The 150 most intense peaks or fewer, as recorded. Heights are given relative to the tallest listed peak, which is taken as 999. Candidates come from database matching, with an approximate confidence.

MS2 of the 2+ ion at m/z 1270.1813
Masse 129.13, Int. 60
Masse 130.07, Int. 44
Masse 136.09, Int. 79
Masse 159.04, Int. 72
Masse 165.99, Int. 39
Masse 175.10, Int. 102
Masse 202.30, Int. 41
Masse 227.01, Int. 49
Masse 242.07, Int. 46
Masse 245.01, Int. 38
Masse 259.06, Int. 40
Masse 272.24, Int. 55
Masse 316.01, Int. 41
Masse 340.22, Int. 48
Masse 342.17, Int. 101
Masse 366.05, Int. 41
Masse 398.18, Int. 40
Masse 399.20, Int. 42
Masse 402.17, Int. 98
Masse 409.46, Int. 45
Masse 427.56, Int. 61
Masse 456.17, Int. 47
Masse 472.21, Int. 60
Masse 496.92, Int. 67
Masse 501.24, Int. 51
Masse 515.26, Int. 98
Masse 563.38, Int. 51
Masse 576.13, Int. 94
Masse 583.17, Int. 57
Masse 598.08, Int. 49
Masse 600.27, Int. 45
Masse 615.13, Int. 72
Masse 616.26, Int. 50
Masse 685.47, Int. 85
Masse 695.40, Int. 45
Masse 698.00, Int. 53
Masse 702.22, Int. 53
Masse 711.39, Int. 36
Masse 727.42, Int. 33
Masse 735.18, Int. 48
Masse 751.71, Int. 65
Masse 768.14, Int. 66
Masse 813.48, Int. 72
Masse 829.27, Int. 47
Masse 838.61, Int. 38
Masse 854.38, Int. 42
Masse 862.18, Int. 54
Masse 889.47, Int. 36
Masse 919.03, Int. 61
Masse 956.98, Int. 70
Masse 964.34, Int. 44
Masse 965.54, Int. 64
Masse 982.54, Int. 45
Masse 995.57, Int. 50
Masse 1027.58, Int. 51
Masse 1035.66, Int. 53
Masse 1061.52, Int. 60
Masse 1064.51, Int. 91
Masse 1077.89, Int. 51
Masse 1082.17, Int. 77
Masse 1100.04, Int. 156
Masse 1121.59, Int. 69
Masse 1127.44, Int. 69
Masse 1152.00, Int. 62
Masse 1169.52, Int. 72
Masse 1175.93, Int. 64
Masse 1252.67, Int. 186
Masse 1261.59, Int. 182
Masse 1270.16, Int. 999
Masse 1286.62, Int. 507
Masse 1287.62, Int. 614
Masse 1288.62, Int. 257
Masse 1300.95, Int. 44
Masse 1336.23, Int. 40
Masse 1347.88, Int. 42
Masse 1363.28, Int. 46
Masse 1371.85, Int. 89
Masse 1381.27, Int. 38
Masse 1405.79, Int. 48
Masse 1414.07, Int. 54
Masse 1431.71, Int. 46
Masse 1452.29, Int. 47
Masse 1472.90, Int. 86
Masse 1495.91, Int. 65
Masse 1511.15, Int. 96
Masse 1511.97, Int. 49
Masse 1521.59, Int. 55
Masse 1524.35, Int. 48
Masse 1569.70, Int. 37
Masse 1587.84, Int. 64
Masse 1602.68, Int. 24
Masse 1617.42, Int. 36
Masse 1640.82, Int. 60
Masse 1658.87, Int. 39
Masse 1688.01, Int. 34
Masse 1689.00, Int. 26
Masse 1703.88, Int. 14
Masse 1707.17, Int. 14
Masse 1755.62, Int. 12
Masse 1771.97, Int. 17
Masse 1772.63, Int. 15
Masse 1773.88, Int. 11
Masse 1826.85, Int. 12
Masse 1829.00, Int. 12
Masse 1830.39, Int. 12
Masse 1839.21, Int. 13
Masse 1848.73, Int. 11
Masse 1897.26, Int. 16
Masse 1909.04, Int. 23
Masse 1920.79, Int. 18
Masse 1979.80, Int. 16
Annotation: 175.10 [y1], 342.17 [b4], 402.17 [y3], 515.26 [y4], 583.17 [b6], 685.47 [y6], 711.39 [b7], 768.14 [b8], 813.48 [y7], 1100.04 [y20²⁺], 1169.52 [y10], 1371.85 [y12], 1472.90 [y13], 1569.70 [y14-H2O], 1587.84 [y14], 1640.82 [y15-H2O], 1658.87 [y15], 1771.97 [y16], 1829.00 [y17], 1909.04 [b19-NH3]
Peptide candidates:
  AAAQLQQGLADTSDENLKAVINLR - 0.99
Calculated monoisotopic mass: 2538.3402 Da
Matched intensity: 17%
Backbone bonds with an ion: 14 of 23
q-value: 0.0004
Observed mass: 2538.348 Da
Order not fixed by the main ion series: A1-Q4, L5-Q6, S13-D14, E15-L17, A19-V20, N22-L23

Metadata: Protease for the digest: trypsin. Instrument: Orbitrap Fusion (fragmentation by HCD). Fragment masses are of low resolution, good to about 0.5 m/z.